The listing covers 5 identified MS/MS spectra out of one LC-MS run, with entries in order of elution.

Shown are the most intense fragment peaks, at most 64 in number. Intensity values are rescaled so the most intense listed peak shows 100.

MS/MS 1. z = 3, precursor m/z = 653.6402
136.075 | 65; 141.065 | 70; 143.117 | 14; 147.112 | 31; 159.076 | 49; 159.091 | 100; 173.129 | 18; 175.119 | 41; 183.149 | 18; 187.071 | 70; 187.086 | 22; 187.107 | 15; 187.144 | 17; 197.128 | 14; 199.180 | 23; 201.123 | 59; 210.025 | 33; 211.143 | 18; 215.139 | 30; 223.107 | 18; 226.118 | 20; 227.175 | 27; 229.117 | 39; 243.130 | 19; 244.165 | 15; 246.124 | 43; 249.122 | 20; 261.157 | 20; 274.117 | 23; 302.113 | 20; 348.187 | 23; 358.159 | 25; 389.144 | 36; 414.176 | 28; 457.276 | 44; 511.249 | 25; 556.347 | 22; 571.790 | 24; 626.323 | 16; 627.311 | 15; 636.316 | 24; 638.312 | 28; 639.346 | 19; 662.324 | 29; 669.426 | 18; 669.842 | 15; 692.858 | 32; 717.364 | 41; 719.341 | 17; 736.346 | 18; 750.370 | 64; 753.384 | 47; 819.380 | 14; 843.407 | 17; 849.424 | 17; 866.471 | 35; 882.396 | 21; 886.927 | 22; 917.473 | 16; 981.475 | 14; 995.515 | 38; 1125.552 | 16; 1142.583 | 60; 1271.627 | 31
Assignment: ADSWDLEFEINKYSNK
Probability correct: 0.99
Other possibilities: none in contention
Intensity explained: 57% | Cleavages seen: 14 of 15
Marked peaks: Imm-Y 136.075, y_1 147.112, a_2 159.076, Imm-W 159.091, b_2 187.071, internal-DL-28 201.123, internal-DL 229.117, internal-SW-28 246.124, y_2 261.157, internal-SW 274.117, internal-WD 302.113, y_3 348.187, internal-DLE 358.159, internal-DSW 389.144, y_4 511.249, y_9^2+ 571.790, y_10-18^2+ 627.311, y_10^2+ 636.316, y_5 639.346, y_11^2+ 692.858, y_12^2+ 750.370, y_6 753.384, y_13^2+ 843.407, y_7 866.471, y_14^2+ 886.927, y_8 995.515, y_9-17 1125.552, y_9 1142.583, y_10 1271.627

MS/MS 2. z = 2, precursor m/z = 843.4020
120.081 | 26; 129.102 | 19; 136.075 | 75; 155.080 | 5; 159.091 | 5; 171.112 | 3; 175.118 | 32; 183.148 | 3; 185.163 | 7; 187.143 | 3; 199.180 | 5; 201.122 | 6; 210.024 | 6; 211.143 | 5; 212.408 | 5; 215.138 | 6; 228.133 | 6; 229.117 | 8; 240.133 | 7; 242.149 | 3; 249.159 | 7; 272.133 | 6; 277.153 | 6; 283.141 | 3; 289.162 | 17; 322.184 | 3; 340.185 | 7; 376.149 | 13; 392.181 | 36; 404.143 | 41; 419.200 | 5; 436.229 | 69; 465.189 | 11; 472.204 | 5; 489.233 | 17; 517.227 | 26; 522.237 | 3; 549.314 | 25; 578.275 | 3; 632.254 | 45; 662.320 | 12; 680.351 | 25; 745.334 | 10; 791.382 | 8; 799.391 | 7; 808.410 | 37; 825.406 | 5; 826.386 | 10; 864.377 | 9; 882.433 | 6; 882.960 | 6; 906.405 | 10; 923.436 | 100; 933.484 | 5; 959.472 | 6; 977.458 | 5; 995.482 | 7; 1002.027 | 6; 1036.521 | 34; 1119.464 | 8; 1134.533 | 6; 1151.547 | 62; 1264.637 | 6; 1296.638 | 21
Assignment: QEYLDIDQMIFNR isolated at M+1
Probability correct: 0.85
Other possibilities: none in contention
Intensity explained: 74% | Cleavages seen: 10 of 12
Marked peaks: Imm-F 120.081, Imm-Y 136.075, y_1 175.118, internal-LD-28 201.122, internal-LD 229.117, internal-YL-28 249.159, y_2-17 272.133, internal-YL 277.153, y_2 289.162, internal-YLD 392.181, b_3-17 404.143, y_3-17 419.200, y_3 436.229, internal-DIDQ 472.204, b_4-17 517.227, y_4 549.314, b_5-17 632.254, y_5 680.351, b_6-17 745.334, y_6-17 791.382, y_6 808.410, y_7-17 906.405, y_7 923.436, y_8 1036.521, b_9-17 1119.464, y_9 1151.547, y_10 1264.637

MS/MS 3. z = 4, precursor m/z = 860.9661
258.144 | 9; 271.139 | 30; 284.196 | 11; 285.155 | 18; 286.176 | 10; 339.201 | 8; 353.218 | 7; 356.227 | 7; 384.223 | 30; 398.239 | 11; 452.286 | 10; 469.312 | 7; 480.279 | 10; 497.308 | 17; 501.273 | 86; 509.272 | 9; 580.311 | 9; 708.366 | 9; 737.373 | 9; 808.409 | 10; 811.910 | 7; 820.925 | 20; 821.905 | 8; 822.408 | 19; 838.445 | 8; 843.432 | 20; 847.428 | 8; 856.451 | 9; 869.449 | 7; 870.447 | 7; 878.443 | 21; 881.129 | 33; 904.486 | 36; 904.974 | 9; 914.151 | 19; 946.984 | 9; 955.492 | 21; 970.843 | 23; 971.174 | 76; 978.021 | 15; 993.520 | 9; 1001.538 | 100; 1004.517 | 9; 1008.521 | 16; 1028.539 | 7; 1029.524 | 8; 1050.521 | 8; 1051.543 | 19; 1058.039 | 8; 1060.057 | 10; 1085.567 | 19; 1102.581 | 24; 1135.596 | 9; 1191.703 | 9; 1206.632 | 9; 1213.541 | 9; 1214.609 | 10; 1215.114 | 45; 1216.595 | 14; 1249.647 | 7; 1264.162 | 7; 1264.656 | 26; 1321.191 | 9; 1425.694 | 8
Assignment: FRLLGNVLVC[+57.0215]VLAHHFGKEFTPPVQAAYQK isolated at M+1
Probability correct: 0.90
Other possibilities: none in contention
Intensity explained: 58% | Cleavages seen: 12 of 29
Marked peaks: y_2-17 258.144, internal-GNV 271.139, internal-LLG 284.196, internal-LGN 285.155, internal-LGNV 384.223, internal-LLGN 398.239, y_9^2+ 501.273, y_4 509.272, y_5 580.311, y_6 708.366, y_15-17^2+ 847.428, precursor-17^4+ 856.451, y_8 904.486, y_26^3+ 970.843, y_26^3+ isotope 971.174, y_9 1001.538, y_27^3+ 1008.521, y_18^2+ 1028.539, y_10-17 1085.567, y_10 1102.581, y_21^2+ 1214.609, y_21^2+ isotope 1215.114, y_11 1249.647, y_22^2+ 1264.162, y_22^2+ isotope 1264.656

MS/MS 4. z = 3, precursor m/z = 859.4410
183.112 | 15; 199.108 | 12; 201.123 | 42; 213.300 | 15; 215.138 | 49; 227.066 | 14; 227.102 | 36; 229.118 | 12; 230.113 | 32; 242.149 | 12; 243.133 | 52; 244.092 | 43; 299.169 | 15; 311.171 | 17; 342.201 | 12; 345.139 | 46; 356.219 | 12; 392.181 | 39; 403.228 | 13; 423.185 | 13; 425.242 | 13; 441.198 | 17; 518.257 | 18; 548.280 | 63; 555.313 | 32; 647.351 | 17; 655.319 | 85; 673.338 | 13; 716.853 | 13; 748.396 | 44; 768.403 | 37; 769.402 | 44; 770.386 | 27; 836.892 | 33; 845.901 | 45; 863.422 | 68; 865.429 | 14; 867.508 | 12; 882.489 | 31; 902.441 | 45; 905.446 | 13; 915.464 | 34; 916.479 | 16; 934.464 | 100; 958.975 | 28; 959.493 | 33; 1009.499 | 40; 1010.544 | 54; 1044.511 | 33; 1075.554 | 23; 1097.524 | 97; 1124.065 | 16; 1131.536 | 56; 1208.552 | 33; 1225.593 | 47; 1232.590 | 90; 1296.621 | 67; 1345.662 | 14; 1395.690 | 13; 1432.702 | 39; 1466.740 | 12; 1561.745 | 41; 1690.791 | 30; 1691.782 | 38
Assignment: LEIGQDLIQVAVAQYADTVRPEF isolated at M+1
Probability correct: 0.85
Other possibilities: none in contention
Intensity explained: 51% | Cleavages seen: 16 of 22
Marked peaks: internal-TV-18 183.112, internal-PE-28 199.108, internal-TV 201.123, a_2 215.138, internal-PE 227.102, internal-DL 229.118, internal-IQ 242.149, b_2 243.133, internal-QD 244.092, internal-IGQ 299.169, internal-DLI 342.201, b_3 356.219, y_3 392.181, y_4 548.280, y_5 647.351, y_6 748.396, b_7 769.402, y_7 863.422, b_8 882.489, y_8 934.464, y_18-17^2+ 1009.499, b_9 1010.544, y_9 1097.524, y_10-17 1208.552, y_10 1225.593, y_11 1296.621, y_12 1395.690, y_13 1466.740

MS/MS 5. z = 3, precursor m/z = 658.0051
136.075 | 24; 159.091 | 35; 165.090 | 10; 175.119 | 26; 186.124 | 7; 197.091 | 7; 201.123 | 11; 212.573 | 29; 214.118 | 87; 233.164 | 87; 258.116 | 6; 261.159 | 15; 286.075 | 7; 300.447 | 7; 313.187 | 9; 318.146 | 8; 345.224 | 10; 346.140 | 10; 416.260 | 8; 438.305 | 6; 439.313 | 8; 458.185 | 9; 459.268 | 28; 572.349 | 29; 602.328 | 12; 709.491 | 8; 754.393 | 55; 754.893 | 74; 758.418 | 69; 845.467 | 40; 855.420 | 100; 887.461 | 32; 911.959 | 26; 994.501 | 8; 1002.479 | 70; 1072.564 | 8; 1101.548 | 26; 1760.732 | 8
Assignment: TALWGKVN[+0.9840]VDEVGGEALGR
Probability correct: 0.85
Other possibilities: TALWGKVNVDEVGGEALGR isolated at M+1, 0.05
Deamidation and a 13C precursor both add about 1 Da.
Intensity explained: 37% | Cleavages seen: 8 of 18
Marked peaks, taking the likeliest candidate: Imm-W 159.091, y_1 175.119, internal-VGG 214.118, y_3 345.224, y_4 416.260, y_6 602.328, y_8 758.418, y_9 887.461, y_10 1002.479, y_11 1101.548

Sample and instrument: The sample comes from Homo sapiens. Fragmentation: HCD.